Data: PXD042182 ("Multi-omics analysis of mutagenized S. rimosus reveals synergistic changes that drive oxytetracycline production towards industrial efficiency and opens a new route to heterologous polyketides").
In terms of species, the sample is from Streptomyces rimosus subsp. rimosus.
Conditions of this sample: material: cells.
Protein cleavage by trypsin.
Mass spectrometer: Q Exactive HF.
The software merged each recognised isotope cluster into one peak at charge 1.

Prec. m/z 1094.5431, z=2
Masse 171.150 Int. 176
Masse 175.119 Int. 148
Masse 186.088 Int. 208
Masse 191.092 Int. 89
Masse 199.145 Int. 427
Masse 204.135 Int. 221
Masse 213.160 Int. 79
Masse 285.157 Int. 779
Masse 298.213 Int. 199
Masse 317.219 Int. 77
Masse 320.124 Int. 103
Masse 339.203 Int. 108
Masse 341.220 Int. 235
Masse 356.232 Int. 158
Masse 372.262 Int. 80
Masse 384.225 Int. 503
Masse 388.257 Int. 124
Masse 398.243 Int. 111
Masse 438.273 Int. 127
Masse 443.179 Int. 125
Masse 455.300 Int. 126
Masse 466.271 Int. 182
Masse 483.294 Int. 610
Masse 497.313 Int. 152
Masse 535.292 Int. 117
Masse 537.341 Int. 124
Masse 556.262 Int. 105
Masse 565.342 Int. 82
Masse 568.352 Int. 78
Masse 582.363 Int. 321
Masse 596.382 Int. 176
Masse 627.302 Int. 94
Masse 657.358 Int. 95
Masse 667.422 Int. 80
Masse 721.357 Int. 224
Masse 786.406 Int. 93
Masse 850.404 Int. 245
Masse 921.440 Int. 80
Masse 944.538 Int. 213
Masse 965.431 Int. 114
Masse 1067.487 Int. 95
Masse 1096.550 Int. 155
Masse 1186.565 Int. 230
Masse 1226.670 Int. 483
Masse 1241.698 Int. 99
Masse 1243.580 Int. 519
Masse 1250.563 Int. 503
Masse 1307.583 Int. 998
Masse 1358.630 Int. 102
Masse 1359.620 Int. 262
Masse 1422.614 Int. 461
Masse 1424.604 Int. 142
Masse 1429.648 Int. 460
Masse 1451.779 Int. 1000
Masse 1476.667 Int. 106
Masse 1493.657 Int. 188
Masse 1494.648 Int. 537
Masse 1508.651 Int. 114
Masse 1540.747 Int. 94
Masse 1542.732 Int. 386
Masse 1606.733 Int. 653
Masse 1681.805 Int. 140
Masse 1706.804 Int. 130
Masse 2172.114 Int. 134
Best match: VVVGQVLADGPSTDEGEM[+15.9949]ALGK (99%)
Formula: C92H154N24O35S; Precursor error: -0.6 ppm; Share of listed intensity explained: 61%; Bond coverage: 15 of 21; Protein match: DNA-directed RNA polymerase subunit beta (rpoB, A0ABY3Z409); Position in protein: 682-703; Species: Streptomyces rimosus
Ion assignments:
* 204.14 = y(2) +GK
* 317.22 = y(3) +L
* 388.26 = y(4) +A
* 535.29 = y(5) +M[+15.9949]
* 721.36 = y(7) +GE
* 850.40 = y(8) +E
* 965.43 = y(9) +D
* 1250.56 = y(12) +PST
* 1307.58 = y(13) +G
* 1422.61 = y(14) +D
* 1493.66 = y(15) +A
* 1606.73 = y(16) +L
* 199.15 = b(2) +VV
* 298.21 = b(3) +V
* 483.29 = b(5) +GQ
* 582.36 = b(6) +V
* 657.36 = y(7)-CH4SO
* 786.41 = y(8)-CH4SO
* 1186.57 = y(12)-CH4SO
* 1243.58 = y(13)-CH4SO
* 1429.65 = y(15)-CH4SO
* 1542.73 = y(16)-CH4SO
* 466.27 = b(5)-NH3
* 565.34 = b(6)-NH3
* 171.15 = a(2)
* 455.30 = a(5)
* 285.16 = internal VGQ
* 341.22 = internal QVL
* 384.23 = internal VVGQ
* 398.24 = internal GQVL